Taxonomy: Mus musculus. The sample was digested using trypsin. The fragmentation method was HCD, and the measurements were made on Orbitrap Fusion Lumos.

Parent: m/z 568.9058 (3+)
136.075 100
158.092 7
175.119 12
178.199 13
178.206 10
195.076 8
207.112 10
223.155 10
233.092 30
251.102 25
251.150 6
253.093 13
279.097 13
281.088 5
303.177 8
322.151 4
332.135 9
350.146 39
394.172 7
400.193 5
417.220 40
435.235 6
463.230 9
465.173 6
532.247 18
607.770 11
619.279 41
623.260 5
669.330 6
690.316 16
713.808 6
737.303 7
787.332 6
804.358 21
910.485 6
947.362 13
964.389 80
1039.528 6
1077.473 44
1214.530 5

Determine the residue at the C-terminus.
R = arginine.

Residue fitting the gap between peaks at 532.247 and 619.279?
The distance between the peaks is 87.032, which fits the residue mass of serine (S), 87.032.

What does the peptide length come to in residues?
Its length is 15 residues.

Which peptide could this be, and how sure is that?
YDPDHIC(cam)NASDNAGR
Assignment confidence: secure
Also possible: none found

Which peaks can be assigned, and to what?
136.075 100 imm Y
158.092 7 y1-NH3
175.119 12 y1
178.199 13 unknown
178.206 10 unknown
195.076 8 unknown
207.112 10 unknown
223.155 10 int HI-CO
233.092 30 unknown
251.102 25 a2
251.150 6 int HI
253.093 13 int DH
279.097 13 b2
281.088 5 unknown
303.177 8 y3
322.151 4 unknown
332.135 9 unknown
350.146 39 int PDH
394.172 7 y8-NH3++
400.193 5 y4-NH3
417.220 40 y4
435.235 6 unknown
463.230 9 int PDHI
465.173 6 int DPDH
532.247 18 y5
607.770 11 y11++
619.279 41 y6
623.260 5 int PDHIC(cam)
669.330 6 unknown
690.316 16 y7
713.808 6 y13++
737.303 7 int PDHIC(cam)N
787.332 6 y8-NH3
804.358 21 y8
910.485 6 unknown
947.362 13 y9-NH3
964.389 80 y9
1039.528 6 unknown
1077.473 44 y10
1214.530 5 y11

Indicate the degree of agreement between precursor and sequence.
The calculated m/z comes out at 568.9059, for an error of -0.1 ppm.

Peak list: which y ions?
y1, y3, y4, y5, y6, y7, y8, y9, y10, y11 and y13.